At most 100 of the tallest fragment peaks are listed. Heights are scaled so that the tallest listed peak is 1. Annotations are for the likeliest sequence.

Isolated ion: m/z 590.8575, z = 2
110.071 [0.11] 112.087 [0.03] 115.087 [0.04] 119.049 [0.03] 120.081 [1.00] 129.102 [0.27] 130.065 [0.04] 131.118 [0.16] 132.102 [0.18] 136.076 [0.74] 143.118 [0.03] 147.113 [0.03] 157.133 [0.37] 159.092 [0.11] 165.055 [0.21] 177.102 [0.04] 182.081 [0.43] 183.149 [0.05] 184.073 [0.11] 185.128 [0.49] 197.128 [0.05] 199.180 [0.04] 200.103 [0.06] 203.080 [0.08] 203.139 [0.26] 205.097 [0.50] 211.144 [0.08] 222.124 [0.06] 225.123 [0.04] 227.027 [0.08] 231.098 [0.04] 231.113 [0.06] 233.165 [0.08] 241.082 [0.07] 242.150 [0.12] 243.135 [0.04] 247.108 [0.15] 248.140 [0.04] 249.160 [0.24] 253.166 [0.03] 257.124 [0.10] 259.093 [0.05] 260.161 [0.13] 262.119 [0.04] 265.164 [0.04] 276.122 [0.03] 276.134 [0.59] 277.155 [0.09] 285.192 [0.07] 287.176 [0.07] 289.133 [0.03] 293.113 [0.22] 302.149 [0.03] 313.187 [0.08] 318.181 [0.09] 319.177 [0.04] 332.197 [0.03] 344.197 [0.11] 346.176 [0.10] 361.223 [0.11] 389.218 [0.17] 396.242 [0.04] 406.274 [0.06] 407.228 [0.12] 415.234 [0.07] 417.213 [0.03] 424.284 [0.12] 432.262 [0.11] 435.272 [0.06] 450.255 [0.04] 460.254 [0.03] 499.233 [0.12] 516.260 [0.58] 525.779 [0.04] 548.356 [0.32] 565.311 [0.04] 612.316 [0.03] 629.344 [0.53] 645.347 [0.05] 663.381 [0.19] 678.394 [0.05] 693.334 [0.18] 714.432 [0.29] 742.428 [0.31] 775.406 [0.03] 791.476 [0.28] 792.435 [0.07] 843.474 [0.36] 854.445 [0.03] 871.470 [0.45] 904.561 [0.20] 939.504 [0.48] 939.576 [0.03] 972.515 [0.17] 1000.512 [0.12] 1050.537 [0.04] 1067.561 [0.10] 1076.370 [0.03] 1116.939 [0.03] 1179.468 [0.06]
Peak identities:
- 132.10: y1 +L
- 435.27: y3 +RF
- 548.36: y4 +I
- 663.38: y5 +D
- 332.20: y5++
- 791.48: y6 +K
- 396.24: y6++
- 904.56: y7 +I
- 277.16: b2 +YL
- 249.16: a2
- 112.09: Imm-R-NH3
- 120.08: Imm-F
- 136.08: Imm-Y
Proposed peptide: YLIKDIRFL
Assignment confidence: near certain
Theoretical neutral mass: 1179.7016 Da
Precursor mass error: -1.0 ppm
Bonds covered: 6 of 8
From protein: Pescadillo homolog (PES1, O00541)
Protein positions: 65-73
Order not shown by the fragments: Y1-L2, R7-F8
Probable second peptide in the scan: IQFNLRNLY/2 at m/z 590.83, with y1 182.08, b2 242.15, b3 389.22, y4 565.31, y5 678.39, y6 792.44, y7 939.50, y8 1067.56

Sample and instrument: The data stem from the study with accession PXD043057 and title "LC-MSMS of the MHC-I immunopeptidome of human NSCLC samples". The material is from Homo sapiens. Sample conditions: material: lung tumor tissue; clinical group: non-small cell lung carcinoma; extract: MHC class I immunoprecipitation (W6/32), eluted peptides. The peptides were measured without protease digestion. Data were collected on orbitrap.